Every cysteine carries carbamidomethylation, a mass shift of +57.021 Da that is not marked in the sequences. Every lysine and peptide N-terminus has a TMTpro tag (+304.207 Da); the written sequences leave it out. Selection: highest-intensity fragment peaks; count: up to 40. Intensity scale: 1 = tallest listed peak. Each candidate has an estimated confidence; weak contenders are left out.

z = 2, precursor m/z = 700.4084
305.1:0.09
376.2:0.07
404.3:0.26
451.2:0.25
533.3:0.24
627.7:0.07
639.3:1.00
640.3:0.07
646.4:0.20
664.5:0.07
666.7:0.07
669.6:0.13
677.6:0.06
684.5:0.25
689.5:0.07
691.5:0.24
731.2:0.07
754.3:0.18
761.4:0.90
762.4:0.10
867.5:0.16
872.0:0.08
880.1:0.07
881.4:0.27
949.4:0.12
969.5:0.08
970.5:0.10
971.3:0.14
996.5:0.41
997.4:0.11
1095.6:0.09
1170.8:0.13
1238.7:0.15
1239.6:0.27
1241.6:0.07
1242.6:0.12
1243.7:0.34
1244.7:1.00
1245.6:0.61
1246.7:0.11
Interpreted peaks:
376.2: a1
404.3: b1
451.2: y1
533.3: b2
639.3: y3
640.3: y3 isotope
646.4: b3
691.5: precursor-H2O 2+
754.3: y4
761.4: b4
762.4: b4 isotope
867.5: y5
949.4: b6
996.5: y6
997.4: y6 isotope
Potential peptides:
  VEIDGMK	99%
Elemental formula: C49[13C]14H108N10[15N]4O18S; Precursor mass error: -1.1 ppm; Share of listed intensity explained: 49%; Backbone bonds with an ion: 5 of 6; Measured neutral mass: 1398.802 Da

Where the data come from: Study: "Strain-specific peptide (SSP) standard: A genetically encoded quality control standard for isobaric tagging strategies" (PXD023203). Origin (species): Mus musculus. Conditions of this sample: material: liver; mixed channels: liver from 8 mouse strains (129S1/SvImJ, A/J, C57BL/6J, CAST/EiJ, NOD/ShiLtJ, NZO/HlLtJ, PWK/PhJ, WSB/EiJ). Peptides were produced with trypsin as the protease. Acquisition: CID on Orbitrap Eclipse. Low-resolution MS/MS; allow 0.5 m/z on fragment masses.